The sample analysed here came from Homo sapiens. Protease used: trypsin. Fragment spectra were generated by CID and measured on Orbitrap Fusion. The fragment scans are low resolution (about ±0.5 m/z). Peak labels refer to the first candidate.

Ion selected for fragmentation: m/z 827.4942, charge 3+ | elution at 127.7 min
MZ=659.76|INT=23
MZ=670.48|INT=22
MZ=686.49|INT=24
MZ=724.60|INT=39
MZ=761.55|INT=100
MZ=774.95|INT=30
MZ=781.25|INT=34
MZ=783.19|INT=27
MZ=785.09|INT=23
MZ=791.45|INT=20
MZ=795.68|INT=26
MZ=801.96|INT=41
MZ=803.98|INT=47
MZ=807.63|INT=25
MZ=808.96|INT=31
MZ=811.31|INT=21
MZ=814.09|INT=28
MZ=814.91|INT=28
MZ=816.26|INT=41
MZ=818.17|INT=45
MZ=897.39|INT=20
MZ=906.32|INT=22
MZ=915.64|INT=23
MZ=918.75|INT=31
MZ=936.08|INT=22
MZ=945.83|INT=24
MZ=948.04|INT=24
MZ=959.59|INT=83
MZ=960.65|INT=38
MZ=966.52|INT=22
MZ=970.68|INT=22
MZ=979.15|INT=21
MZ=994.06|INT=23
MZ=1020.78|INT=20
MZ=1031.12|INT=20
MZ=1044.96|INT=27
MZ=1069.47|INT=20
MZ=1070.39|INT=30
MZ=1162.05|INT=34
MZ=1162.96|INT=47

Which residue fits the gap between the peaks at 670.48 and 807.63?
The interval measures 137.15 and matches histidine (H), residue mass 137.06.

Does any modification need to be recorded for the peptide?
The answer is yes: a TMT 6/10/11-plex tag on the N-terminus, a TMT 6/10/11-plex tag on K9 and carbamidomethylation on C12.

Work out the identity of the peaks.
791.45 -> y6; 959.59 -> y8; 724.60 -> y10++; 781.25 -> y11++; 906.32 -> y13++; 970.68 -> y14++; 1069.47 -> y16++; 670.48 -> b4; 807.63 -> b5; 761.55 -> b9++; 960.65 -> y8 M+1

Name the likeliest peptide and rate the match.
1. [+229.1629]-IVVEHIIMK[+229.1629]PAC[+57.0215]PLFVR [very high]

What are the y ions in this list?
y6, y8, y10, y11, y13, y14 and y16.

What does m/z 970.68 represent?
m/z 970.68 is y14++: the last 14 residues (EHIIMKPACPLFVR), charge 2+.

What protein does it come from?
Transmembrane protein 33 (TMEM33, P57088), residues 213 to 229.

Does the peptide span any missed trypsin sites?
None were missed.